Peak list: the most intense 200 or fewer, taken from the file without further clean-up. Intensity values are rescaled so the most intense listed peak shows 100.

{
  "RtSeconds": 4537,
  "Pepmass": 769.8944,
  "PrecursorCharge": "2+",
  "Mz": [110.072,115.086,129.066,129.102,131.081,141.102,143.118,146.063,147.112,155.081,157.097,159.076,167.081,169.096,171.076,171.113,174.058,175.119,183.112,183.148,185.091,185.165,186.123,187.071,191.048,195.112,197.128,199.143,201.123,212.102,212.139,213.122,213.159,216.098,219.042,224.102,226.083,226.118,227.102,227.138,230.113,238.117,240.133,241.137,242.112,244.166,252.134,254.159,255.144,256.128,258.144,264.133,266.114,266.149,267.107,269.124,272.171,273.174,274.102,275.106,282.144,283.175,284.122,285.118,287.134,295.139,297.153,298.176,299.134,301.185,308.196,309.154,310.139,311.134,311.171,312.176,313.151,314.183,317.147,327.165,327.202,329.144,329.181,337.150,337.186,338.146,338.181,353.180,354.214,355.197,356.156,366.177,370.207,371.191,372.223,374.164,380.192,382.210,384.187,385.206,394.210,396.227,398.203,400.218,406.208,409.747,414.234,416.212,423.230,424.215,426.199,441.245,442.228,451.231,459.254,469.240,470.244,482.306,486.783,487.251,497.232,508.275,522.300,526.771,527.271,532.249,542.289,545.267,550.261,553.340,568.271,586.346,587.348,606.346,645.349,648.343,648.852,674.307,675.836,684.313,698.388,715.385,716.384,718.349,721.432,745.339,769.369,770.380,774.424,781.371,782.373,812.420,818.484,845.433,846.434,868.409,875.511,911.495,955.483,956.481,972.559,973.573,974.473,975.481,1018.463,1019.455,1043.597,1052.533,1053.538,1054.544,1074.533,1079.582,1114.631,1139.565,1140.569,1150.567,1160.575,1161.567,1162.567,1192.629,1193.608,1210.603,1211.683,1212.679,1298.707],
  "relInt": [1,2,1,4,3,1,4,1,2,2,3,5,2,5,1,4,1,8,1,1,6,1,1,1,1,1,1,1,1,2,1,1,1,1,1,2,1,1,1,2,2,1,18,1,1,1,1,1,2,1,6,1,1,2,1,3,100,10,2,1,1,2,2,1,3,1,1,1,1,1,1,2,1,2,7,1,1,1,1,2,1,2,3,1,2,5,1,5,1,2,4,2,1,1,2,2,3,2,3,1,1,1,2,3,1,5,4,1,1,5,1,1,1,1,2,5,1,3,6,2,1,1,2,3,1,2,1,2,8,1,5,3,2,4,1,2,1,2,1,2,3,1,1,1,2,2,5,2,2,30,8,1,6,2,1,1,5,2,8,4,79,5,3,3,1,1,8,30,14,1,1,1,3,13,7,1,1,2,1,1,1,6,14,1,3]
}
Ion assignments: int. SA-CO at 131.081, a2 at 143.118, int. SP-CO at 157.097, int. SA at 159.076, int. SP-H2O at 167.081, b2 at 171.113, y1 at 175.119, int. LS-H2O at 183.112, int. SP at 185.091, int. PP at 195.112, int. LS at 201.123, int. SAA-H2O at 212.102, int. SAA at 230.113, int. ASP-H2O at 238.117, b3-H2O at 240.133, b3-H2O isotope at 241.137, y2-H2O at 254.159, y2-NH3 at 255.144, int. ASP at 256.128, b3 at 258.144, int. SPP-H2O at 264.133, y2 at 272.171, y2 isotope at 273.174, int. TGD at 274.102, int. TGD isotope at 275.106, int. SPP at 282.144, a4 at 301.185, int. PPL at 308.196, b4-H2O at 311.171, b4-H2O isotope at 312.176, int. SAAS at 317.147, int. AASP at 327.165, b4 at 329.181, int. ASPP at 353.180, a5 at 372.223, b5-H2O at 382.210, b5 at 400.218, a6 at 459.254, b6-H2O at 469.240, b6-H2O isotope at 470.244, b6 at 487.251, int. PPLAE at 508.275, y10^2+ at 526.771, y10^2+ isotope at 527.271, y5 at 545.267, y6 at 674.307, y14-H2O^2+ at 675.836, y7 at 745.339, y9 at 955.483, y9 isotope at 956.481, y10 at 1052.533, y10 isotope at 1053.538, y10 2nd isotope at 1054.544, y11 at 1139.565, y11 isotope at 1140.569, y12 at 1210.603
Peptide: GLSAASPPLAETGDPR [almost certain]
Elemental formula: C65H107N19O24
Calculated monoisotopic mass: 1537.7736 Da
Precursor error: +0.4 ppm
Backbone bonds with an ion: 11 of 15
Precursor neutral mass: 1537.774 Da
Residues the ladder does not order: G1-L2, P8-L9, T12-D14

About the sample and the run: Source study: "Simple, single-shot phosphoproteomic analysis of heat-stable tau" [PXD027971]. Species in the dataset: Macaca mulatta and Rattus norvegicus. The sample: material: dorsolateral prefrontal cortex; time: 25.3 years of age; age group: aged; extract: heat-stable fraction, total lysate (unenriched). enzyme=trypsin. Mass spectrometer used: Q Exactive.